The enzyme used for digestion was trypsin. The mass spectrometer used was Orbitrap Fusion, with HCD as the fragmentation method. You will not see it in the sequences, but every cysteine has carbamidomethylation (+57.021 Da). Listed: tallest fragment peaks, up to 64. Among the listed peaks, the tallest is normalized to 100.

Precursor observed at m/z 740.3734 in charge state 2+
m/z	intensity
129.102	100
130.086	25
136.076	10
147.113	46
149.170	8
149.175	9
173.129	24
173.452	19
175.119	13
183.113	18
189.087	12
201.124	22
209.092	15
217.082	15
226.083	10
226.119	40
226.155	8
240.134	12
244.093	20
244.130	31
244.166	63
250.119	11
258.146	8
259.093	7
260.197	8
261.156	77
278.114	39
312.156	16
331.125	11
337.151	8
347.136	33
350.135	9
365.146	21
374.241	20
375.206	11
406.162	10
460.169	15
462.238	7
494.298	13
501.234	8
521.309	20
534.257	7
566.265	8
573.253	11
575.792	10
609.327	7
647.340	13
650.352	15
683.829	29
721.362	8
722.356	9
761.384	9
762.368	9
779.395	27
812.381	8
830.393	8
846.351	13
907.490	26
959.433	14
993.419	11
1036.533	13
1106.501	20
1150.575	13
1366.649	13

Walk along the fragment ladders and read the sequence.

The precursor at m/z 740.3734 with charge 2+ has a neutral mass of 1478.732 Da.

y ladder from the C-terminus, baseline water + proton = 19.018:
y1 147.113: +128.095 = K
y2 261.156: +114.043 = N
y3 374.241: +113.085 = L/I
y4 521.309: +147.068 = F
y5 650.352: +129.043 = E
y6 779.395: +129.043 = E
y7 907.490: +128.095 = K
y8 1036.533: +129.043 = E
y9 1150.575: +114.042 = N
y11 1366.649: +216.074 = perhaps D + T, or E + S (order unknown)
From the final y ion to the whole peptide (MH+): 113.09 = L/I

For the b series, read from the N-terminus and start from a proton (1.007):
b2 201.124: +200.117 = perhaps L/I + S, or T + V (order unknown)
b? 573.253: +372.129 = a stretch that the mass alone does not identify
b? 830.393: +257.140 = perhaps E + K, or R + T (order unknown)
b? 959.433: +129.040 = E
b? 1106.501: +147.068 = F
Step from the last b ion to MH+ less water: 355.23 = a stretch that the mass alone does not identify

Across the two ladders, b 201.124 to the complement of y 1366.649: 87.03 = S
Across the two ladders, b 201.124 to the complement of y 1150.575: 129.05 = E

The spectrum matches ISENEKEEFLNK, whose calculated mass is 1478.725 Da. Caveat: nothing in these steps tells L from I.

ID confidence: 0.99
Annotated peaks: y1-H2O+ 129.102, y1-NH3+ 130.086, y1+ 147.113, a2+ 173.129, b2-H2O+ 183.113, int SE-CO 189.087, b2+ 201.124, int SE 217.082, int EN-H2O 226.083, int EK-H2O 240.134, int EN 244.093, y2-NH3+ 244.130, int EK 258.146, int EE 259.093, y2+ 261.156, b3-H2O+ 312.156, int SEN 331.125, y3+ 374.241, int FLN 375.206, int EEF 406.162, int SENE 460.169, int ENEK 501.234, y4+ 521.309, int KEEF 534.257, b5+ 573.253, y9++ 575.792, y5+ 650.352, y11++ 683.829, y6-H2O+ 761.384, y6-NH3+ 762.368, y6+ 779.395, b7-H2O+ 812.381, b7+ 830.393, y7+ 907.490, b8+ 959.433, y8+ 1036.533, b9+ 1106.501, y9+ 1150.575, y11+ 1366.649